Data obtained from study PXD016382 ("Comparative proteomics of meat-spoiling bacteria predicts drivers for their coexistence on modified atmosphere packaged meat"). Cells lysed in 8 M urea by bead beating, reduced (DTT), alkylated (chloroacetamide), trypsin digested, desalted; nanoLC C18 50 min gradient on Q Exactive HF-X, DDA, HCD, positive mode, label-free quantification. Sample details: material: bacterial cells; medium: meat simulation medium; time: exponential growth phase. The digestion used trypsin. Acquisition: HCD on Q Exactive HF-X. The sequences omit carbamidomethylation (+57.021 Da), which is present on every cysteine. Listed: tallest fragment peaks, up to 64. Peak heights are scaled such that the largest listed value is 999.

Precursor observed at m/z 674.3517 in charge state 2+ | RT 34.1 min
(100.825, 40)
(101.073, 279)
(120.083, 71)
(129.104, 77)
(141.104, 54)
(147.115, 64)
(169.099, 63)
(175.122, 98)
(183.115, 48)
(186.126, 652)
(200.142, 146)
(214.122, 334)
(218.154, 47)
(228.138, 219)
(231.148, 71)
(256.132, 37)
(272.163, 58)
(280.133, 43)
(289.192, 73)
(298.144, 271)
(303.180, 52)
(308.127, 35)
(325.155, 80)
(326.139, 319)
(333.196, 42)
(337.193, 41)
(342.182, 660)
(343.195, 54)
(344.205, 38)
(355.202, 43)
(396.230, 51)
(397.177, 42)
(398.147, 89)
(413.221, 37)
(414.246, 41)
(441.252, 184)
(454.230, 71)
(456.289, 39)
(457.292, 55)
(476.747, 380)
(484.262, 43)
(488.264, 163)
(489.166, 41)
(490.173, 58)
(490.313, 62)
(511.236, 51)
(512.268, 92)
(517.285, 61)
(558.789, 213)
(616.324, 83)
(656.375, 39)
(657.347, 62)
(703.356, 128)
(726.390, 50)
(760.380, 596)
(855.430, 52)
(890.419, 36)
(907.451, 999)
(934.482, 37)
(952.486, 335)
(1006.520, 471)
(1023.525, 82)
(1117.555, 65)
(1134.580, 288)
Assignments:
- 175.122: y1
- 303.180: y2
- 488.264: y4
- 616.324: y5
- 703.356: y6
- 760.380: y7
- 907.451: y8
- 454.230: y8++
- 1006.520: y9
- 1134.580: y10
- 214.122: b2
- 342.182: b3
- 441.252: b4
- 890.419: y8-NH3
- 1117.555: y10-NH3
- 558.789: y10-H2O++
- 325.155: b3-NH3
- 186.126: a2
- 200.142: internal VQ-CO
- 228.138: internal VQ
- 101.073: imm(Q)
- 120.083: imm(F)
Best hit: NVQVFGSQGQQR
Conf.: 0.99
Modified residues: none
Elemental formula: C56H90N20O19
Theoretical neutral mass: 1346.6691 Da
Backbone bonds with an ion: 9 of 11
Observed mass: 1346.689 Da